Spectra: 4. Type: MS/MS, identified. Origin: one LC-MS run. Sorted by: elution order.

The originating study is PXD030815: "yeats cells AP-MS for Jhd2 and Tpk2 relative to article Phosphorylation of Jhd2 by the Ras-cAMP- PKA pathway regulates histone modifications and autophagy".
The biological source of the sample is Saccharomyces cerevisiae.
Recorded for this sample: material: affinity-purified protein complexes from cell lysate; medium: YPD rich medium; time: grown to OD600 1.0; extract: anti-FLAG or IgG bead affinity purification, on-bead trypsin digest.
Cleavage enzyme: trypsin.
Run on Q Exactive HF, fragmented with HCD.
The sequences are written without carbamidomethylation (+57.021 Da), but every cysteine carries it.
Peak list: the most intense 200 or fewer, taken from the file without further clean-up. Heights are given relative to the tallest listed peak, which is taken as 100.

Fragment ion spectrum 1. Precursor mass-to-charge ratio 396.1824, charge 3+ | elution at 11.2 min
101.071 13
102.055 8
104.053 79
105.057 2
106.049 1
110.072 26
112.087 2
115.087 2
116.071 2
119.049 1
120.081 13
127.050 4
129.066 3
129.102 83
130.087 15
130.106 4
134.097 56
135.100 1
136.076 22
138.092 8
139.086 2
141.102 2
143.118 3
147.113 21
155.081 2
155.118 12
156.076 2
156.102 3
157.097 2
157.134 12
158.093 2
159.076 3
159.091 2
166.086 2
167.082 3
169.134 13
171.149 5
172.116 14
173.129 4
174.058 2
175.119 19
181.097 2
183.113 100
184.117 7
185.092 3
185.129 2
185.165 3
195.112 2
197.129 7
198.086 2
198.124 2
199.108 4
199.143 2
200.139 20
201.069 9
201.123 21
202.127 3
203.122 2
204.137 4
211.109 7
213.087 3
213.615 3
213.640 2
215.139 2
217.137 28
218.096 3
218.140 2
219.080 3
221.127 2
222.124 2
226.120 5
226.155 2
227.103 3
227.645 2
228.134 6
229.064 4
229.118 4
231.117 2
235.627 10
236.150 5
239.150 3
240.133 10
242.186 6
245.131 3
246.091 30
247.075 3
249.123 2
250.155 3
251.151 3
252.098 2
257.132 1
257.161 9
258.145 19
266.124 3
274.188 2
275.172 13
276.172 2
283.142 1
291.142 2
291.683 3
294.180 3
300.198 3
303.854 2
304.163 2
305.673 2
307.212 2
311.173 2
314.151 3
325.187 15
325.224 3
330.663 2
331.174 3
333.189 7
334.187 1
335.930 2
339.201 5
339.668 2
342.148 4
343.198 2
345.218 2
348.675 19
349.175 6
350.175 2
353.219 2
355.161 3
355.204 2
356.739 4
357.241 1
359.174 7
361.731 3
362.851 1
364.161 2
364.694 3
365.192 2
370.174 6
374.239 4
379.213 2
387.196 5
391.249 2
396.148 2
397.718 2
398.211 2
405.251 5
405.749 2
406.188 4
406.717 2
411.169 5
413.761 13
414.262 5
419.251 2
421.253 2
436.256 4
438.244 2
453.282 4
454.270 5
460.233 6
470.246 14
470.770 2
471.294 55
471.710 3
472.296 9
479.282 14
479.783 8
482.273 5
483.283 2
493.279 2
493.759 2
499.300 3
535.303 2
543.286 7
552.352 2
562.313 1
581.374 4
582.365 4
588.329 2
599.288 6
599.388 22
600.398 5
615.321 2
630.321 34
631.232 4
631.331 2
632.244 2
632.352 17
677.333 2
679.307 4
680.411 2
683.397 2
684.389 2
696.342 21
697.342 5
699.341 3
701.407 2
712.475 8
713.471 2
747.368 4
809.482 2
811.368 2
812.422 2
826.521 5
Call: MIMDPEHGTR (99%)
Precursor error: -1.4 ppm | Order not fixed by the main ion series: M1-I2, G8-T9
Ion assignments:
102.055 → imm E
104.053 → imm M
105.057 → imm M iso1
110.072 → imm H
112.087 → imm R-NH3
158.093 → y_1-NH3
175.119 → y_1
217.137 → a_2
218.140 → a_2 iso1
235.627 → y_4++
245.131 → b_2
291.142 → y_5-H2O++
333.189 → y_3
339.668 → y_6-H2O++
348.675 → y_6++
349.175 → y_6++ iso1
364.161 → internal-PEH
406.188 → y_7++
470.246 → y_4
471.710 → y_8++
599.288 → y_5
696.342 → y_6
697.342 → y_6 iso1
811.368 → y_7

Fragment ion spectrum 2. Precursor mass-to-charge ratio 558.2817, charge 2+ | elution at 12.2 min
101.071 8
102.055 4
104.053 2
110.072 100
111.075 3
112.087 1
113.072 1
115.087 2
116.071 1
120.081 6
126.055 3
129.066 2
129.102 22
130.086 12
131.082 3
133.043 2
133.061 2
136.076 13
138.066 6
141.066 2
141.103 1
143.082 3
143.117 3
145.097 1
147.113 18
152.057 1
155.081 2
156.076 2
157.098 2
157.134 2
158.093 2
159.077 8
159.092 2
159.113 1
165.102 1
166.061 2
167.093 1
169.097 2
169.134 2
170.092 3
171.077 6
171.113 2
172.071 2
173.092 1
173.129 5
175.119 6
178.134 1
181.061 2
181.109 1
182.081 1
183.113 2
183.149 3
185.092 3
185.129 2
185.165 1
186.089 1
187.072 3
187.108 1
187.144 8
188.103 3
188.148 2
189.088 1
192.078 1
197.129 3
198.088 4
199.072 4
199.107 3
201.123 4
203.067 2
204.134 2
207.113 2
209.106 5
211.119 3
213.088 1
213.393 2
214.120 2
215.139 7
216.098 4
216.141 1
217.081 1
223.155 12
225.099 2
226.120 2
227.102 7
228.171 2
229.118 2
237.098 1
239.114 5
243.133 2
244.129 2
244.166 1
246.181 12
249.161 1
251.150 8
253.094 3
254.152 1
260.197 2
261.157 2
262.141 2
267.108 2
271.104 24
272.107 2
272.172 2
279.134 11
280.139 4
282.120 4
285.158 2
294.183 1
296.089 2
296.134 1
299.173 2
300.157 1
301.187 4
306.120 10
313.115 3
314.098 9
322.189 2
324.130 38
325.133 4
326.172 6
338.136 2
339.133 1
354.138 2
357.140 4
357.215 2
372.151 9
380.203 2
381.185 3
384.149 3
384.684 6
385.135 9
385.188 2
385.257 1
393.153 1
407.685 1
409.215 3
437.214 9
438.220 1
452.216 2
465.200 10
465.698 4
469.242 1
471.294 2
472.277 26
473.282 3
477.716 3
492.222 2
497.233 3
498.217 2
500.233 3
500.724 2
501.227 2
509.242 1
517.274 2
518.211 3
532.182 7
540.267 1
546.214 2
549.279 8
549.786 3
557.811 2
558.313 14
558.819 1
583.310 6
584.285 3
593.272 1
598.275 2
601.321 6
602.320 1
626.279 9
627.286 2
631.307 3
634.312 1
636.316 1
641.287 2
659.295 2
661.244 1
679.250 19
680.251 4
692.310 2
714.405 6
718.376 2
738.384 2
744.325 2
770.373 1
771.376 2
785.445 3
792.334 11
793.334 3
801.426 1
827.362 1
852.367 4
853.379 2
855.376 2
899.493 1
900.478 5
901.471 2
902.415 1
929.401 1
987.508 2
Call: QSDALEPEVK (99%)
Precursor error: -1.6 ppm | Order not fixed by the main ion series: P7-E8
Ion assignments:
101.071 → a_1
102.055 → imm E
129.102 → y_1-H2O
130.086 → y_1-NH3
147.113 → y_1
188.103 → a_2
198.088 → b_2-H2O
199.072 → b_2-NH3
216.098 → b_2
228.171 → y_2-H2O
246.181 → y_2
300.157 → internal-DAL
313.115 → b_3-H2O
314.098 → b_3-NH3
326.172 → internal-PEV
357.215 → y_3-H2O
384.149 → b_4-H2O
385.135 → b_4-NH3
472.277 → y_4
473.282 → y_4 iso1
497.233 → b_5-H2O
498.217 → b_5-NH3
549.279 → parent-H2O++
549.786 → parent-H2O++ iso1
583.310 → y_5-H2O
601.321 → y_5
602.320 → y_5 iso1
626.279 → b_6-H2O
627.286 → b_6-H2O iso1
714.405 → y_6
785.445 → y_7
852.367 → b_8-H2O
900.478 → y_8
987.508 → y_9

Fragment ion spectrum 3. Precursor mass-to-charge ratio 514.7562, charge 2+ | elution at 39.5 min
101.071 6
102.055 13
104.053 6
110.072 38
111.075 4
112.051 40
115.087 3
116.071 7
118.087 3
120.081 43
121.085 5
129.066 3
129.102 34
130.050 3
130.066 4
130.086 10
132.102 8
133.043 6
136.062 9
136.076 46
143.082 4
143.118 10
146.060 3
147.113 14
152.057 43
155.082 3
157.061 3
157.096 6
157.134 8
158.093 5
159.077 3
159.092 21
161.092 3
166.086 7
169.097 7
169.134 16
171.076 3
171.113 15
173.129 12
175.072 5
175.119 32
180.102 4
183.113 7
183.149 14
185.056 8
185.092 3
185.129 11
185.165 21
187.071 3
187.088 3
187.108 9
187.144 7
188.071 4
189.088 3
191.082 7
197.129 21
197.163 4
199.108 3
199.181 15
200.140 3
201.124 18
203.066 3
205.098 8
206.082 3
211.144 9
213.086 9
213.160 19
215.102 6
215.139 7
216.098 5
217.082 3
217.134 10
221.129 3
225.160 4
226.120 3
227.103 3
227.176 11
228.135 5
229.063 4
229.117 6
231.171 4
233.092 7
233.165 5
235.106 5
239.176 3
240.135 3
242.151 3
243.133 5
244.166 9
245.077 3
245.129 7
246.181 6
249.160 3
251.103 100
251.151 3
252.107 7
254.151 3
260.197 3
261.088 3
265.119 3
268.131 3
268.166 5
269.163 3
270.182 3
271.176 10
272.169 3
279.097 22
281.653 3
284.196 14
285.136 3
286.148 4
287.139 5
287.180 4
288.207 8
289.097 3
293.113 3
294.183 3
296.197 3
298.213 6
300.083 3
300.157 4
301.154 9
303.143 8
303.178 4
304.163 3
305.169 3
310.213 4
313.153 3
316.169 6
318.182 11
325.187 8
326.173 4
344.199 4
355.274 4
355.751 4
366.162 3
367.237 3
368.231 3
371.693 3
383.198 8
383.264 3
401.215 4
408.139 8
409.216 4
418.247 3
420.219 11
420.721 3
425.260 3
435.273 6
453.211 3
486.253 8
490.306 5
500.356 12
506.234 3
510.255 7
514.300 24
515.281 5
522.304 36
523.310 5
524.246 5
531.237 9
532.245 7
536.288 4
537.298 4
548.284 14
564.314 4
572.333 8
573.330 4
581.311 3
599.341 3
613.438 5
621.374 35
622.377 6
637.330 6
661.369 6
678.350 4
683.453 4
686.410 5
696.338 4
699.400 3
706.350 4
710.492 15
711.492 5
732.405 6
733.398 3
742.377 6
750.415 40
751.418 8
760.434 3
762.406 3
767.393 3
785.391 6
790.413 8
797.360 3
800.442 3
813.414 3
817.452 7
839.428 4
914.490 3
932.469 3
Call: DYEVSFLR (99%)
Precursor error: +0.4 ppm | Order not fixed by the main ion series: D1-Y2
Ion assignments:
102.055 → imm E
120.081 → imm F
121.085 → imm F iso1
136.076 → imm Y
158.093 → y_1-NH3
175.119 → y_1
251.103 → a_2
252.107 → a_2 iso1
261.088 → b_2-H2O
271.176 → y_2-NH3
279.097 → b_2
288.207 → y_2
408.139 → b_3
418.247 → y_3-NH3
435.273 → y_3
522.304 → y_4
523.310 → y_4 iso1
621.374 → y_5
622.377 → y_5 iso1
732.405 → y_6-H2O
750.415 → y_6
751.418 → y_6 iso1

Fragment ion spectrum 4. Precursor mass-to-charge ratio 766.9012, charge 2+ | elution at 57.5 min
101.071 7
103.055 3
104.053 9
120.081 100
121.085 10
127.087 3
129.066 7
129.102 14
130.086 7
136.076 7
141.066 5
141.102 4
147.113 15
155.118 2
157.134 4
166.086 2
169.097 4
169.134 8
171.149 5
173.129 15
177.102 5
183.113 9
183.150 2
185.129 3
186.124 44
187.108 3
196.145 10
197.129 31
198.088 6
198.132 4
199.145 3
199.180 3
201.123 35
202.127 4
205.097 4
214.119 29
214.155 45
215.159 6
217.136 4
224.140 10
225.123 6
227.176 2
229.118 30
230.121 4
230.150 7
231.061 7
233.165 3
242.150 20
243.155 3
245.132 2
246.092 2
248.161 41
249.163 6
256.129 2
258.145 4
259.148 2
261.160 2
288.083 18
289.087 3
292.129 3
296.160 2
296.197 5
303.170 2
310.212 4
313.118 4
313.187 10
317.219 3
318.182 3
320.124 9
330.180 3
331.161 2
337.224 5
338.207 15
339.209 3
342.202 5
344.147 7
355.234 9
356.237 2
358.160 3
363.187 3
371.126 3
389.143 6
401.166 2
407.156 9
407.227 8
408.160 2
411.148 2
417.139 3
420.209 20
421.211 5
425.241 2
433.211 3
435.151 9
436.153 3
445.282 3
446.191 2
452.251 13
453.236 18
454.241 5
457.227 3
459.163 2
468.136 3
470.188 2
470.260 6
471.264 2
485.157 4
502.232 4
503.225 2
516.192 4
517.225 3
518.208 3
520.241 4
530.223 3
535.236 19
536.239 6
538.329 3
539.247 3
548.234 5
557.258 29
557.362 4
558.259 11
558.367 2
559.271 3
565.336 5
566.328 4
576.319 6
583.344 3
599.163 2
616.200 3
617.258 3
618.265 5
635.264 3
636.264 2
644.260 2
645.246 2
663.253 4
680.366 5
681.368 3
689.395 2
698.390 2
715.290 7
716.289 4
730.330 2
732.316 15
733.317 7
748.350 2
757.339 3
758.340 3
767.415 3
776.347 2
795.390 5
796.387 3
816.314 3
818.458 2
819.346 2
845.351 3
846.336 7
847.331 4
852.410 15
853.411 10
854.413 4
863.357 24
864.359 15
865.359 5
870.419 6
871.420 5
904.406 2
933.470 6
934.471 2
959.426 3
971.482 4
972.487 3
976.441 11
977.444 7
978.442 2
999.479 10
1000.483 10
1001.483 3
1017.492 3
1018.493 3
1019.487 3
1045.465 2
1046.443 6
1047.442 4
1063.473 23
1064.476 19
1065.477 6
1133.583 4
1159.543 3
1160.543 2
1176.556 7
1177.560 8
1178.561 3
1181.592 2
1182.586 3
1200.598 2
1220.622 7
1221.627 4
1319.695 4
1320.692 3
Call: NVVSSIDEIMQGIK (90%)
Precursor error: -2.4 ppm | Order not fixed by the main ion series: N1-V2, S5-I6, D7-E8, G12-I13
Ion assignments:
101.071 → imm Q
104.053 → imm M
129.102 → y_1-H2O
130.086 → y_1-NH3
147.113 → y_1
186.124 → a_2
214.119 → b_2
296.160 → b_3-NH3
313.187 → b_3
317.219 → y_3
445.282 → y_4
576.319 → y_5
689.395 → y_6
933.470 → y_8
934.471 → y_8 iso1
1133.583 → y_10
1220.622 → y_11
1221.627 → y_11 iso1
1319.695 → y_12
1320.692 → y_12 iso1